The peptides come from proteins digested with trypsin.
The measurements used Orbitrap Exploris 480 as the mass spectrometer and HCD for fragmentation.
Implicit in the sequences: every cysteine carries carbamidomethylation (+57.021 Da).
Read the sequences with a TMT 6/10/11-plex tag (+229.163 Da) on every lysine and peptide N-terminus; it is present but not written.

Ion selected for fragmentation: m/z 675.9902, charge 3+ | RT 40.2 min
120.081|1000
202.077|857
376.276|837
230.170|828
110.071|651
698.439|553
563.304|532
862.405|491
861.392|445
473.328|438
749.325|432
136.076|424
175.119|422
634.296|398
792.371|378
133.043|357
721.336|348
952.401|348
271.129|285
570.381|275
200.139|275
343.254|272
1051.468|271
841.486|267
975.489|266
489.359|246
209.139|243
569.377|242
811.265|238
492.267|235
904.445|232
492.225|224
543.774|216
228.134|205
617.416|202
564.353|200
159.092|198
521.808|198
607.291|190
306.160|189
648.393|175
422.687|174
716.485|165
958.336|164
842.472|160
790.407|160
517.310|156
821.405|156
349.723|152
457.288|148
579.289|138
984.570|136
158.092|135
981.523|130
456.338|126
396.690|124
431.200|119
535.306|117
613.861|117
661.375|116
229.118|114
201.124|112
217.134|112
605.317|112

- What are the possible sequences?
  FDDNACVLLN[+0.9840]AAGEMR, very strong

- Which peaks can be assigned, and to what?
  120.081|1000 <imm F>
202.077|857 <unassigned>
376.276|837 <unassigned>
230.170|828 <tag ion>
110.071|651 <unassigned>
698.439|553 <unassigned>
563.304|532 <unassigned>
862.405|491 <y8>
861.392|445 <unassigned>
473.328|438 <unassigned>
749.325|432 <y7>
136.076|424 <unassigned>
175.119|422 <y1>
634.296|398 <y6>
792.371|378 <b5>
133.043|357 <imm C(cam)>
721.336|348 <b4>
952.401|348 <b6>
271.129|285 <unassigned>
570.381|275 <unassigned>
200.139|275 <unassigned>
343.254|272 <unassigned>
1051.468|271 <b7>
841.486|267 <unassigned>
975.489|266 <y9>
489.359|246 <unassigned>
209.139|243 <unassigned>
569.377|242 <unassigned>
811.265|238 <unassigned>
492.267|235 <b2>
904.445|232 <unassigned>
492.225|224 <y4>
543.774|216 <unassigned>
228.134|205 <unassigned>
617.416|202 <unassigned>
564.353|200 <unassigned>
159.092|198 <unassigned>
521.808|198 <unassigned>
607.291|190 <b3>
306.160|189 <y2>
648.393|175 <unassigned>
422.687|174 <unassigned>
716.485|165 <unassigned>
958.336|164 <unassigned>
842.472|160 <unassigned>
790.407|160 <unassigned>
517.310|156 <unassigned>
821.405|156 <unassigned>
349.723|152 <unassigned>
457.288|148 <unassigned>
579.289|138 <unassigned>
984.570|136 <unassigned>
158.092|135 <y1-NH3>
981.523|130 <unassigned>
456.338|126 <unassigned>
396.690|124 <unassigned>
431.200|119 <unassigned>
535.306|117 <unassigned>
613.861|117 <unassigned>
661.375|116 <unassigned>
229.118|114 <unassigned>
201.124|112 <unassigned>
217.134|112 <unassigned>
605.317|112 <unassigned>

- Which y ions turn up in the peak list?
  y1, y2, y4, y6, y7, y8 and y9.